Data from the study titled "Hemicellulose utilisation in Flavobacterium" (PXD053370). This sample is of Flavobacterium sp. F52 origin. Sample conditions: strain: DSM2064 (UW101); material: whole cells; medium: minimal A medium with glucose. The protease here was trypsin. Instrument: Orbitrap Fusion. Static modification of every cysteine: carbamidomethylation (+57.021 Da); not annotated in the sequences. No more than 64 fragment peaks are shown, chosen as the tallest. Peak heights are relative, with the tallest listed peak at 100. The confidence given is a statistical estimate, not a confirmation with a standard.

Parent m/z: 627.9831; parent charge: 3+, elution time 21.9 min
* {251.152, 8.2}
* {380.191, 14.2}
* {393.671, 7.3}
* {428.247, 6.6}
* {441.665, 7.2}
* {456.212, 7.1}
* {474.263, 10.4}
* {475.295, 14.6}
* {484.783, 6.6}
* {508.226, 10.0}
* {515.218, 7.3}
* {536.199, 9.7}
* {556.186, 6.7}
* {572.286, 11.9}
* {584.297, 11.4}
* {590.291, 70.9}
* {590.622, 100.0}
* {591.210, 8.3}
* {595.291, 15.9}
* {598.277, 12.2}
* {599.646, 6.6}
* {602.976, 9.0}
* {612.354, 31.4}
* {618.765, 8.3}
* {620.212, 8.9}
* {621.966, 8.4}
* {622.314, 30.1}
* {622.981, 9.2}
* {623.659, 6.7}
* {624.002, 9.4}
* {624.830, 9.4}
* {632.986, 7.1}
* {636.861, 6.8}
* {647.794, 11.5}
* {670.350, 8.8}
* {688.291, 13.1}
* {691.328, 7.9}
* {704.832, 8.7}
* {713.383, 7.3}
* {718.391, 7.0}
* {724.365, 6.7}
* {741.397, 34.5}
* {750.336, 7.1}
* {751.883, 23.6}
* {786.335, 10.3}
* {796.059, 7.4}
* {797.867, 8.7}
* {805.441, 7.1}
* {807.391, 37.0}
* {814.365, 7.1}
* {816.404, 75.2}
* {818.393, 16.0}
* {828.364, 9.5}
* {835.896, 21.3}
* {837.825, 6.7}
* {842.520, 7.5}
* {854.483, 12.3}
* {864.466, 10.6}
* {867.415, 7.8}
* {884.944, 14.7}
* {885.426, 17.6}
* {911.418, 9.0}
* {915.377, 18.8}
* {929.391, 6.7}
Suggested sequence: IHEYENELLEHATKR
Estimated probability: 0.99
Alternatives: -
PTMs: none | Theoretical neutral mass: 1880.9381 Da | Mass error: -5.6 ppm | Matched intensity: 56% | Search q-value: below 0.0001 | Protein: Cysteine desulfurase (NU08_0774, A0A444W2Z8) | Protein positions: 299-313
Fragment matches: 251.15 b(2), 380.19 b(3), 393.67 b(6)^2, 475.30 y(4), 536.20 int EYEN, 590.29 y(14)^3, 590.62 y(14)^3+i, 612.35 y(5), 622.31 precursor-NH3^3, 670.35 y(11)^2, 724.37 y(6)-NH3, 741.40 y(6), 751.88 y(12)^2, 786.34 b(6), 807.39 y(13)-H2O^2, 816.40 y(13)^2, 854.48 y(7), 884.94 y(14)^2, 915.38 b(7)